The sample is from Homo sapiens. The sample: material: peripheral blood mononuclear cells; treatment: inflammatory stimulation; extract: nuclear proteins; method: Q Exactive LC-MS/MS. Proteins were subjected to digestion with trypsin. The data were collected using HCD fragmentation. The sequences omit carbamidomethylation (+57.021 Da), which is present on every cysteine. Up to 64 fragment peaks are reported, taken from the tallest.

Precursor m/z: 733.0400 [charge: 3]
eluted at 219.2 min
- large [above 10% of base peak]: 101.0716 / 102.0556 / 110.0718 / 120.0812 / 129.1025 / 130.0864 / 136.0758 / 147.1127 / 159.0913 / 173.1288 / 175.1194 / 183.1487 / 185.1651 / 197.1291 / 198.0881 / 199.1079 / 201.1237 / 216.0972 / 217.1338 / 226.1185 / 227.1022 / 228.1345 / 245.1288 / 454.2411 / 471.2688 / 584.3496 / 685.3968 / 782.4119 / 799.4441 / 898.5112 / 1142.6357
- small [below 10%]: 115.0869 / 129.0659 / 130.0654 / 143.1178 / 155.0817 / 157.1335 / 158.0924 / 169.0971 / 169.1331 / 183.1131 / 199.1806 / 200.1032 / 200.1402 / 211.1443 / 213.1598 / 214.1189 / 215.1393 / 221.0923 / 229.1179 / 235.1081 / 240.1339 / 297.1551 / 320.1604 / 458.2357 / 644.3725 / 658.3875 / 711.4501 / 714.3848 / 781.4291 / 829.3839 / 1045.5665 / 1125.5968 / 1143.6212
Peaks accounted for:
y1 175.1194
y4 471.2688
y5 584.3496
y6 685.3968
y7 799.4441
y8 898.5112
y9 1045.5665
y10 1142.6357
b2 221.0923
b3 320.1604
b7 829.3839
y1-NH3 158.0924
y4-NH3 454.2411
y7-H2O 781.4291
y7-NH3 782.4119
y10-NH3 1125.5968
int. LP-CO 183.1487
int. TL-H2O 197.1291
int. QS-H2O 198.0881
int. PE-CO 199.1079
int. QA 200.1032
int. VQ-CO 200.1402
int. LP 211.1443
int. VN 214.1189
int. TL 215.1393
int. QS 216.0972
int. FP-CO 217.1338
int. PQ 226.1185
int. PE 227.1022
int. VQ 228.1345
int. SF 235.1081
int. FP 245.1288
int. PQA 297.1551
immonium Q 101.0716
immonium E 102.0556
immonium F 120.0812
immonium Y 136.0758
Peptide matches:
#1 YGVQSFFPEPFVNTLPQAR (prob. 0.99)
Modifications: none | Chemical formula: C104H149N25O28 | Theoretical neutral mass: 2196.1004 Da | Mass error: -1.0 ppm | Protein: Eomesodermin homolog (EOMES, O95936) | Position in protein: 470-488 | Taxon: Homo sapiens | Neutral mass: 2196.098 Da